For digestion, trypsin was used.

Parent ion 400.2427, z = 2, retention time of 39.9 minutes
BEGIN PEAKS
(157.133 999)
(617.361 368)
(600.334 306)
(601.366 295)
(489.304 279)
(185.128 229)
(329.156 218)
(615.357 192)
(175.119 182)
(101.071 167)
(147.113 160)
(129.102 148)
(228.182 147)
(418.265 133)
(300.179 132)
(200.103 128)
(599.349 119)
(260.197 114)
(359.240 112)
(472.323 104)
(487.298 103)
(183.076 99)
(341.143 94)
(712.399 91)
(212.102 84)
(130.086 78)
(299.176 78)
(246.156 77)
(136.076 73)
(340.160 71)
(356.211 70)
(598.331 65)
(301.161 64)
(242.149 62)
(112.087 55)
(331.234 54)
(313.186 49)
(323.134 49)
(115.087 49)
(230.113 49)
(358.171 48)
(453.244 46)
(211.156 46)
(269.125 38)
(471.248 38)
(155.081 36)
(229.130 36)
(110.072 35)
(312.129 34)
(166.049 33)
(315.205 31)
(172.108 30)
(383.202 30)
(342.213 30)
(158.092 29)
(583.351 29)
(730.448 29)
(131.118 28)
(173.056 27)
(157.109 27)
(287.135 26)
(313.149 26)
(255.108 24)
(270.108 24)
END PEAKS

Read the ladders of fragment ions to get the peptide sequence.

Since the precursor at m/z 400.2427 has charge 2+, its neutral mass is 798.471 Da.

We read the y series from the C-terminus, starting from water plus a proton (19.018):
y1 175.119: +156.101 = R
y2 246.156: +71.037 = A
y3 359.240: +113.084 = L/I
y4 487.298: +128.058 = Q
y5 615.357: +128.059 = Q
Going from the last y ion to the whole peptide (MH+): 184.12 = a gap consistent with A + L/I

For the b series, read from the N-terminus and start from a proton (1.007):
b2 185.128: +184.121 = a gap consistent with A + L/I
b3 313.186: +128.058 = Q

Result: (184.121 Da)QQLAR, incomplete where a mass is shown. Mass does not tell L from I, so L stands for either.

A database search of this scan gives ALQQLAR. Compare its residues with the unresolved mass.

Gap 184.121 -> AL (184.121)
Whole peptide: calculated 798.471 Da, measured 798.471.

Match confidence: good
Peak identities: 101.07: imm(Q), 112.09: imm(R-17), 157.11: y1-18, 157.13: a2, 158.09: y1-17, 175.12: y1, 185.13: b2, 229.13: y2-17, 246.16: y2, 313.19: b3, 342.21: y3-17, 356.21: y6-17^2, 359.24: y3, 487.30: y4, 598.33: y5-17, 615.36: y5